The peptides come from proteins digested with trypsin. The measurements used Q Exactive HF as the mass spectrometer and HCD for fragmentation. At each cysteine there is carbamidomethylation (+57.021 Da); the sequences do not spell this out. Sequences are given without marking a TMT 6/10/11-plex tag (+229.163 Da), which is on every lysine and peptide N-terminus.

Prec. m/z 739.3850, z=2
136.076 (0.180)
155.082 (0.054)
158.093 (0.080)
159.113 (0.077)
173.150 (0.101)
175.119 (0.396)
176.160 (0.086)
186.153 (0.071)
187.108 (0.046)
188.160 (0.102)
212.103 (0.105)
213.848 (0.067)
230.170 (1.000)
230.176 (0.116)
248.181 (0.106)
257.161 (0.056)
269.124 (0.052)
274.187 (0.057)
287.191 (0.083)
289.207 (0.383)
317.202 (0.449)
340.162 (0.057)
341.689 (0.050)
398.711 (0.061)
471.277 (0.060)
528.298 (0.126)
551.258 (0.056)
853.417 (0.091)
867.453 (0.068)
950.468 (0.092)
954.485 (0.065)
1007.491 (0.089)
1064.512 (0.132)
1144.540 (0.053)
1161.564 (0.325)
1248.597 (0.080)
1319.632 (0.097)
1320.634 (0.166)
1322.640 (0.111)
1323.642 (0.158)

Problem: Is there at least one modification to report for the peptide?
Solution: No modification to report.

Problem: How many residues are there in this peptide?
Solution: Peptide length = 14 residues.

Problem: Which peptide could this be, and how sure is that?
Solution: SPGGPGGGASYSVR
Confidence: 0.99

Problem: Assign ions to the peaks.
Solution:
136.08 imm. Y
155.08 int. PG
158.09 y1-NH3
159.11 int. SV-CO
175.12 y1
187.11 int. SV
212.10 int. PGG
230.17 intact tag
257.16 y2-NH3
269.12 int. GGPG
274.19 y2
289.21 a1
317.20 b1
340.16 int. PGGGA
471.28 b3
528.30 b4
853.42 y9
867.45 b9
950.47 y10
954.49 b10
1007.49 y11
1064.51 y12
1144.54 y13-NH3
1161.56 y13

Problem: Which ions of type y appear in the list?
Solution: y1, y2, y9, y10, y11, y12 and y13.

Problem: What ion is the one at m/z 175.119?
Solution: The ion at m/z 175.119 is y1, corresponding to the last residue (R), charge 1+.

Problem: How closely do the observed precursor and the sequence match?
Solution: The error is +2.1 ppm, given a calculated m/z of 739.3835.